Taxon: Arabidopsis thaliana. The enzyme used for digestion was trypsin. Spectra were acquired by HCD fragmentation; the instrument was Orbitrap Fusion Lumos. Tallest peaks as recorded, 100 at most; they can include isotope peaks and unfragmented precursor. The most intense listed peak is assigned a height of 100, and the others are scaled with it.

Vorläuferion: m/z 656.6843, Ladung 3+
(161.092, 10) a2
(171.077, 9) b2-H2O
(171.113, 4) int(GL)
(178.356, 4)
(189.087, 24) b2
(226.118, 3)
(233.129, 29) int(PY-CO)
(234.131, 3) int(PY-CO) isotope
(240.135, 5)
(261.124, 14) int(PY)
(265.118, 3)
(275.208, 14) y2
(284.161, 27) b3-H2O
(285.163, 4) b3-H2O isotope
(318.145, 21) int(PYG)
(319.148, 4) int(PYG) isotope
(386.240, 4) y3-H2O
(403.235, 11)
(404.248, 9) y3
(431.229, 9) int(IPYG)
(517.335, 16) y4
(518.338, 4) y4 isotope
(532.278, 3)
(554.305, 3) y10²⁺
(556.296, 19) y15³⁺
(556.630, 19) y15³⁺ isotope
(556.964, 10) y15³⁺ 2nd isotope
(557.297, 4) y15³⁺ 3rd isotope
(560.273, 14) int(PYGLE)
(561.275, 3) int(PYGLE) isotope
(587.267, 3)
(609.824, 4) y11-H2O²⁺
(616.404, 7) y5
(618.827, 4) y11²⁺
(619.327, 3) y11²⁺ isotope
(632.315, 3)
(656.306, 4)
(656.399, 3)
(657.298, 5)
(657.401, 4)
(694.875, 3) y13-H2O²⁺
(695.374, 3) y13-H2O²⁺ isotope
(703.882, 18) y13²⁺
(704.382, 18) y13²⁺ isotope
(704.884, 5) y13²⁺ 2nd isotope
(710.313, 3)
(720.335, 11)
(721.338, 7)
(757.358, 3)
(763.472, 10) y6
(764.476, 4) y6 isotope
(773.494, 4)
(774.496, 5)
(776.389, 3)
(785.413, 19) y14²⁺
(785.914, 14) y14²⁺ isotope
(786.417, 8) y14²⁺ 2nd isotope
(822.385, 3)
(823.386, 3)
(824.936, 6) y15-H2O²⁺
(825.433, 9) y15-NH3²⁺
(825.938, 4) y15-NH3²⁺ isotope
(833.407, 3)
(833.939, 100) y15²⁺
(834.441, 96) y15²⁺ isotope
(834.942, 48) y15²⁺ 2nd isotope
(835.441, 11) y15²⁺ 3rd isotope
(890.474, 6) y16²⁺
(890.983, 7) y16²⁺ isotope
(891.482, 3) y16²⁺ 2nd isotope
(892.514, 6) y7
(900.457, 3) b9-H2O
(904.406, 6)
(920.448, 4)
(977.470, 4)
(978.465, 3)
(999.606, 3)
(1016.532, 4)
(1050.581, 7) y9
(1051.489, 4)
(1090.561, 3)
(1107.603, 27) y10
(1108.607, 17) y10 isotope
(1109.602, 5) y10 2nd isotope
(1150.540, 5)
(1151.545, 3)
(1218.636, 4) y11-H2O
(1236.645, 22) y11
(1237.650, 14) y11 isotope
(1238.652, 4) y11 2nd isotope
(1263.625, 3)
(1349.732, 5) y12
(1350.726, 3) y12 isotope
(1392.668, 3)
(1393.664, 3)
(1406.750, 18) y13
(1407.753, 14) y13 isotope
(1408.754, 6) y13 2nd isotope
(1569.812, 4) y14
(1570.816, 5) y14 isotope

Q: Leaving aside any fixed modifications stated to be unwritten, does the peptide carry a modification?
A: Nope.

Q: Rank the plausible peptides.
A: TSIPYGLEGGTEFVLEKK
Confidence in the match: firm, 99%